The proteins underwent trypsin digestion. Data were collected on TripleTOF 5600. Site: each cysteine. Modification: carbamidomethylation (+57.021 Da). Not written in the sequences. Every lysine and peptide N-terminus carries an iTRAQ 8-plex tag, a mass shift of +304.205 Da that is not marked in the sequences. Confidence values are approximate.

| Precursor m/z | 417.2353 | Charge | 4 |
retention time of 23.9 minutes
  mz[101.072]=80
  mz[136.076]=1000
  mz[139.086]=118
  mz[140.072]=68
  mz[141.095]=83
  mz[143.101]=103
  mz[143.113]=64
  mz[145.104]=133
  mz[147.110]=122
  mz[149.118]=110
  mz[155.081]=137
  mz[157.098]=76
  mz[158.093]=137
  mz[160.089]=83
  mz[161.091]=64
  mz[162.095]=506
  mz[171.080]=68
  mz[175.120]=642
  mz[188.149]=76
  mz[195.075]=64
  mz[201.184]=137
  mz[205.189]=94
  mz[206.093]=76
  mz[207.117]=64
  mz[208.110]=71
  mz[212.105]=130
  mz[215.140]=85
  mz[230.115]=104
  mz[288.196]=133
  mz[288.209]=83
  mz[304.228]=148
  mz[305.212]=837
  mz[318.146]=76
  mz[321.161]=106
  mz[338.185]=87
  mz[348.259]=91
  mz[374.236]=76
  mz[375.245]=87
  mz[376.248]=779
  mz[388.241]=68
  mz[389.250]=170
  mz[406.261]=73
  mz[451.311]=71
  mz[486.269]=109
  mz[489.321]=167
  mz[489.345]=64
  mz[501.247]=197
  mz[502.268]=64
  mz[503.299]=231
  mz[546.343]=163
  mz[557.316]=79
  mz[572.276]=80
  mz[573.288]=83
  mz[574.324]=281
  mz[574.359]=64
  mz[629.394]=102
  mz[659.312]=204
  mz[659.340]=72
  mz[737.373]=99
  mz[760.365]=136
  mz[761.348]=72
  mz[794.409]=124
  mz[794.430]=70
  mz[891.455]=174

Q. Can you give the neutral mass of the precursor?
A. M = (m/z − 1.00728) × 4 = 1664.912 Da.

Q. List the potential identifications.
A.
1. IQTQPGYANTLR | 99%

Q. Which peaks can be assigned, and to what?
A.
y(1) +R: 175.120
y(2) +L: 288.209
y(3) +T: 389.250
y(4) +N: 503.299
y(5) +A: 574.324
y(7) +GY: 794.409
y(8) +P: 891.455
y(1)-NH3: 158.093
y(4)-NH3: 486.269
b(3)-H2O: 629.394
internal-PGY: 318.146
imm(Q): 101.072
imm(Y): 136.076
whole tag: 305.212

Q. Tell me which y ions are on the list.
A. y1, y2, y3, y4, y5, y7 and y8.